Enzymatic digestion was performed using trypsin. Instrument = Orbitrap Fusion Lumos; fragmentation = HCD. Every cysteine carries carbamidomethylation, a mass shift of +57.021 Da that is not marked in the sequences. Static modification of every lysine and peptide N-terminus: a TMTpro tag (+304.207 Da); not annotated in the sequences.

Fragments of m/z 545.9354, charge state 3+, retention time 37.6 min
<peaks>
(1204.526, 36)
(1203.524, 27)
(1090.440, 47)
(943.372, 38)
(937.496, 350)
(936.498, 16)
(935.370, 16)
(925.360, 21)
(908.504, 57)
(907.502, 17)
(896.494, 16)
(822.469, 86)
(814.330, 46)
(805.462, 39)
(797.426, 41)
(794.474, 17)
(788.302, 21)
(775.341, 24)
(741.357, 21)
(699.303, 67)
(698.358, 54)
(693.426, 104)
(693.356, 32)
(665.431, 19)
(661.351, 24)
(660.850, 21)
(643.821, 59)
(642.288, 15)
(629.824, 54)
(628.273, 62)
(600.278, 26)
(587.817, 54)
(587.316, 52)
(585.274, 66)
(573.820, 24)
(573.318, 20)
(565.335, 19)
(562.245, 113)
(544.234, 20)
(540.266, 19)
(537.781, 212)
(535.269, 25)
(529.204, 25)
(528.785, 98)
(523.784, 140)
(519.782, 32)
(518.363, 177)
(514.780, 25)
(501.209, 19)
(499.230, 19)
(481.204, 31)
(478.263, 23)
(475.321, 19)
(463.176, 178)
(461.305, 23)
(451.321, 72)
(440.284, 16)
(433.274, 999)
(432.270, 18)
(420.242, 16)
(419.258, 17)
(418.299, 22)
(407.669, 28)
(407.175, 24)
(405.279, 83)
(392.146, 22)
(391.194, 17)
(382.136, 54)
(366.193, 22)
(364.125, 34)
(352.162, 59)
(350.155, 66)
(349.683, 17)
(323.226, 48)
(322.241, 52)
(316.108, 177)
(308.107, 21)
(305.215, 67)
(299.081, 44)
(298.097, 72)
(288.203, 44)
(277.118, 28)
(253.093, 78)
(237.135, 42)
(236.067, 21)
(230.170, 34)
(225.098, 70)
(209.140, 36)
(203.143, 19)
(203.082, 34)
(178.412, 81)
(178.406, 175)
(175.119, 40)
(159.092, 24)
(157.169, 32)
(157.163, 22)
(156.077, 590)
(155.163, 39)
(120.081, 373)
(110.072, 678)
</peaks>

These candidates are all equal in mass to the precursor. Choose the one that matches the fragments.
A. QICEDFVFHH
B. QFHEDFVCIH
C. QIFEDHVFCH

The answer is QIFEDHVFCH, option C. For the b and y ions, the match counts are 4 for A, 3 for B and 18 for C.

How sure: near certain
Assignments:
156.077 y1 +H
316.108 y2 +C
463.176 y3 +F
562.245 y4 +V
699.303 y5 +H
350.155 y5^2
814.330 y6 +D
407.669 y6^2
943.372 y7 +E
1090.440 y8 +F
1203.524 y9 +I
433.274 b1 +Q
693.426 b3 +IF
822.469 b4 +E
937.496 b5 +D
537.781 b6^2 +H
587.316 b7^2 +V
660.850 b8^2 +F
298.097 y2-H2O
544.234 y4-H2O
925.360 y7-H2O
405.279 a1
518.363 a2
665.431 a3
794.474 a4
209.140 int. HV-CO
225.098 int. DH-CO
237.135 int. HV
253.093 int. DH
277.118 int. FE
308.107 int. FC
352.162 int. DHV
364.125 int. EDH-H2O
382.136 int. EDH
392.146 int. FED
407.175 int. VFC
481.204 int. EDHV
499.230 int. DHVF
529.204 int. FEDH
110.072 imm(H)
120.081 imm(F)
305.215 cleaved tag
587.817 b7^2 isotope
661.351 b8^2 isotope
1204.526 y9 isotope